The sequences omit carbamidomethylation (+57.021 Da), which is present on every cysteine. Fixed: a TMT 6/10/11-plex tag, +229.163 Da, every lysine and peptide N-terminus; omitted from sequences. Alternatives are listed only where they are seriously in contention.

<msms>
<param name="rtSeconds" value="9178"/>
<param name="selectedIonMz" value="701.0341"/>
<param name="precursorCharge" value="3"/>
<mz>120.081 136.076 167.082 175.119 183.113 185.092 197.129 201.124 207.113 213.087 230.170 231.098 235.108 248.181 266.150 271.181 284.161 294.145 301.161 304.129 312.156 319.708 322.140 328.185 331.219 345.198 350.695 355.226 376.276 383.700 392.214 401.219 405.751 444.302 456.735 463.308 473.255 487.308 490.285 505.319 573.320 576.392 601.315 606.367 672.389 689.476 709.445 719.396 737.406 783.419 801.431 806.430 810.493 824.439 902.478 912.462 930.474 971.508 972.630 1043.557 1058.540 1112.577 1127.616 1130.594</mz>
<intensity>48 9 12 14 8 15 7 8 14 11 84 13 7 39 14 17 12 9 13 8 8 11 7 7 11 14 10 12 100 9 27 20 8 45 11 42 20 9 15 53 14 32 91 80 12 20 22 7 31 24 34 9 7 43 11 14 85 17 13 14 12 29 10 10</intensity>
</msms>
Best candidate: DQQVTEISFSMTEK, almost certain, 99%
Monoisotopic mass: 2100.0815 Da | Precursor error: -0.5 ppm | Source protein: Golgin subfamily B member 1 (GOLGB1, Q14789) | Position in protein: 900-913 | Residues the ladder does not order: V4-T5
Peak assignments:
| m/z | ion |
|---|---|
| 120.081 | imm F |
| 183.113 | int. VT-H2O |
| 201.124 | int. VT |
| 207.113 | int. SF-CO |
| 213.087 | int. TE-H2O |
| 230.170 | intact tag |
| 231.098 | int. TE |
| 235.108 | int. SF |
| 304.129 | int. SFS-H2O |
| 322.140 | int. SFS |
| 345.198 | b1 |
| 376.276 | y1 |
| 473.255 | b2 |
| 487.308 | y2-H2O |
| 505.319 | y2 |
| 573.320 | a3 |
| 601.315 | b3 |
| 606.367 | y3 |
| 719.396 | y4-H2O |
| 737.406 | y4 |
| 783.419 | b5-H2O |
| 801.431 | b5 |
| 806.430 | y5-H2O |
| 824.439 | y5 |
| 902.478 | a6 |
| 912.462 | b6-H2O |
| 930.474 | b6 |
| 971.508 | y6 |
| 1043.557 | b7 |
| 1058.540 | y7 |
| 1112.577 | b8-H2O |
| 1130.594 | b8 |

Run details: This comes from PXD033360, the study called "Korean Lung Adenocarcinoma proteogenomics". The sample was taken from Homo sapiens. Sample conditions: material: lung tissue; clinical group: never-smoker lung adenocarcinoma without EGFR or ALK alteration; extract: tryptic peptides, high-pH reversed-phase fraction, global proteome; fraction: 7. The peptides come from proteins digested with trypsin. Acquired on Q Exactive with HCD.